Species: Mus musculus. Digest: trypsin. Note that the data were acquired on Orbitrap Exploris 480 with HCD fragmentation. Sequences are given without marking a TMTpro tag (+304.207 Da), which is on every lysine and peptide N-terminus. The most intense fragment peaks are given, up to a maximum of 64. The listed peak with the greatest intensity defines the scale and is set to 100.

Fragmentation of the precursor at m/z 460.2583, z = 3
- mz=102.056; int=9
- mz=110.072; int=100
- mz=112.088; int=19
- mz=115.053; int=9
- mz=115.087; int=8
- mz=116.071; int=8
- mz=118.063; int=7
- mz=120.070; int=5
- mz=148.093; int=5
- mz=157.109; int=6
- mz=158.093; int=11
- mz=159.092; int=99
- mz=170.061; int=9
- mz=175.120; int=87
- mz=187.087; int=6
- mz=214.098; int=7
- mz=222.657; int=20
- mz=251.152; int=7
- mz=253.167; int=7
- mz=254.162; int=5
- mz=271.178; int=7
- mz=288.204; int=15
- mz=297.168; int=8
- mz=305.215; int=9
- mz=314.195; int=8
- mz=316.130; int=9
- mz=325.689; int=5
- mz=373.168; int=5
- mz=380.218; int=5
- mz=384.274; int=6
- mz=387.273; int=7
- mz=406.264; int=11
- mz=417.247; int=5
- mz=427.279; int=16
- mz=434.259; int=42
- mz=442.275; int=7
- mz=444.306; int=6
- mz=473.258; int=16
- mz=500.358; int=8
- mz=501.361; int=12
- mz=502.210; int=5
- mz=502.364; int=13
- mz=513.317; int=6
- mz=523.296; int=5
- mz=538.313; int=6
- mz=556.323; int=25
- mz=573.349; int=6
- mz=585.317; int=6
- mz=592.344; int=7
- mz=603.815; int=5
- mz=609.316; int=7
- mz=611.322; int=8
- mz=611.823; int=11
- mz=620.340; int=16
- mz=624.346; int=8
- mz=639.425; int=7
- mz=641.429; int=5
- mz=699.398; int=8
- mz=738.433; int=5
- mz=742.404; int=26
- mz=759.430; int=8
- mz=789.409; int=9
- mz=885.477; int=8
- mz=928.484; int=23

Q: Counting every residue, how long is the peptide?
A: The peptide is 7 residues long.

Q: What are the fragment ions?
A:
y1 +R	175.120
y3 +LR	444.306
y3²⁺	222.657
y4 +E	573.349
y5 +W	759.430
y5²⁺	380.218
y6²⁺ +W	473.258
b1 +E	434.259
b2 +W	620.340
y1-H2O	157.109
y1-NH3	158.093
y2-NH3	314.195
y3-NH3	427.279
y4-NH3	556.323
y5-NH3	742.404
y6-NH3	928.484
a1	406.264
a2	592.344
int(WE)	316.130
int(WW)	373.168
int(WWE)	502.210
int(WELR)	585.317
Imm-E	102.056
Imm-R-NH3	112.088
Imm-W	159.092
cleaved tag	305.215

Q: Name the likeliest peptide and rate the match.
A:
1. EWWELRR | 99%

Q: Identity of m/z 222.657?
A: Assignment for m/z 222.657: y3²⁺, i.e. the last 3 residues (LRR), charge 2+.

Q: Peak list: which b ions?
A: b1 and b2.